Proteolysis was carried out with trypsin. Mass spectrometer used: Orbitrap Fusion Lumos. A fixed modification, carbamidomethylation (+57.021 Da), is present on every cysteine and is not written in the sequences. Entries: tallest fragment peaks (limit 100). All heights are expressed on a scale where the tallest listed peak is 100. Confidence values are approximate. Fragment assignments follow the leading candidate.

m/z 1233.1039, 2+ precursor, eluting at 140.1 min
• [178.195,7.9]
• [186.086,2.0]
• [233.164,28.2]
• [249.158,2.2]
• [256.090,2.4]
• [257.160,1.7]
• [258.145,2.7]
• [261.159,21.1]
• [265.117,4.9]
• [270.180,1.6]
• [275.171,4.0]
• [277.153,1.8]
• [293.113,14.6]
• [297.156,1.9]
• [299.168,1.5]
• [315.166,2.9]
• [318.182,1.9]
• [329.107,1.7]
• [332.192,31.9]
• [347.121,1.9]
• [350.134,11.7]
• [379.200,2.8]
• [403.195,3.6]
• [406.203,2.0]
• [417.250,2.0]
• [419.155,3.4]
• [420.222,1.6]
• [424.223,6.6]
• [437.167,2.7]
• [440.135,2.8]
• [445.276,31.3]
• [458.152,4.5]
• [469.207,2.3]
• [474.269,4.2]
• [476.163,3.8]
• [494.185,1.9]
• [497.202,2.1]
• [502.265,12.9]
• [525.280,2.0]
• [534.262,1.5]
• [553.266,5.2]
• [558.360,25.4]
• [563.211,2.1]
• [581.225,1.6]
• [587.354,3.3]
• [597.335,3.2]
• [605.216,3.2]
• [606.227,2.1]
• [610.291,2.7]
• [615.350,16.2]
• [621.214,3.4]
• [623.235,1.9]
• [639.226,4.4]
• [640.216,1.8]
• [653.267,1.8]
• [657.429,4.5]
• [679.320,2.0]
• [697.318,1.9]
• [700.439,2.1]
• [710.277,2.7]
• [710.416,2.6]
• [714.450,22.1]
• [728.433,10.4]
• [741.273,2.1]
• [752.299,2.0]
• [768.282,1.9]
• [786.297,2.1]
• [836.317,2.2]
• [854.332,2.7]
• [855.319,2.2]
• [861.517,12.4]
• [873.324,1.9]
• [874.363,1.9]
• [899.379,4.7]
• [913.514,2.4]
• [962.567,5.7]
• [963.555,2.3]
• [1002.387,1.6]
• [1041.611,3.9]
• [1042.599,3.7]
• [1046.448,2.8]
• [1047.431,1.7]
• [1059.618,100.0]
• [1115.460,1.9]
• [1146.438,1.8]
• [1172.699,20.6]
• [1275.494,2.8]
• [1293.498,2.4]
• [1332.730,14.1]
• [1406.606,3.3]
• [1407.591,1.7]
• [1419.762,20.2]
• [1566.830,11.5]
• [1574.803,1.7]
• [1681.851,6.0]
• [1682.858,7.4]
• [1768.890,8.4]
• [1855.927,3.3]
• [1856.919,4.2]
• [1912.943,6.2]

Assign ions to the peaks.
- 275.171: y2 +QK
- 332.192: y3 +G
- 445.276: y4 +I
- 558.360: y5 +I
- 657.429: y6 +V
- 714.450: y7 +G
- 861.517: y8 +F
- 962.567: y9 +T
- 1059.618: y10 +P
- 1172.699: y11 +L
- 1332.730: y12 +C
- 1419.762: y13 +S
- 1566.830: y14 +F
- 1681.851: y15 +D
- 1768.890: y16 +S
- 1855.927: y17 +S
- 1912.943: y18 +G
- 261.159: b2 +FI
- 424.223: b3 +Y
- 553.266: b4 +E
- 610.291: b5 +G
- 697.318: b6 +S
- 899.379: b8 +SD
- 1046.448: b9 +F
- 1293.498: b11 +SC
- 257.160: y2-H2O
- 258.145: y2-NH3
- 315.166: y3-NH3
- 1041.611: y10-H2O
- 1042.599: y10-NH3
- 1115.460: b10-H2O
- 1275.494: b11-H2O
- 233.164: a2
- 186.086: int(GQ)
- 249.158: int(IY-CO)
- 265.117: int(YE-CO)
- 270.180: int(GVI)
- 277.153: int(IY)
- 293.113: int(YE)
- 299.168: int(IGQ)
- 347.121: int(GSSD)
- 350.134: int(YEG)
- 403.195: int(PTFG)
- 417.250: int(FGVI)
- 437.167: int(YEGS)
- 502.265: int(PTFGV)
- 615.350: int(PTFGVI)
- 1682.858: y15 iso1
- 1856.919: y17 iso1

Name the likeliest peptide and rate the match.
FIYEGSSDFSCLPTFGVIIGQK
P(correct): 99%
Other contenders: none

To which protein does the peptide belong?
Peroxisomal multifunctional enzyme type 2 (HSD17B4, P51659), residues 363 to 384.

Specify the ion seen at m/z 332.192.
The signal at m/z 332.192 is annotated y3: the last 3 residues (GQK), charge 1+.

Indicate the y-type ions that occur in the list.
y2, y3, y4, y5, y6, y7, y8, y9, y10, y11, y12, y13, y14, y15, y16, y17 and y18.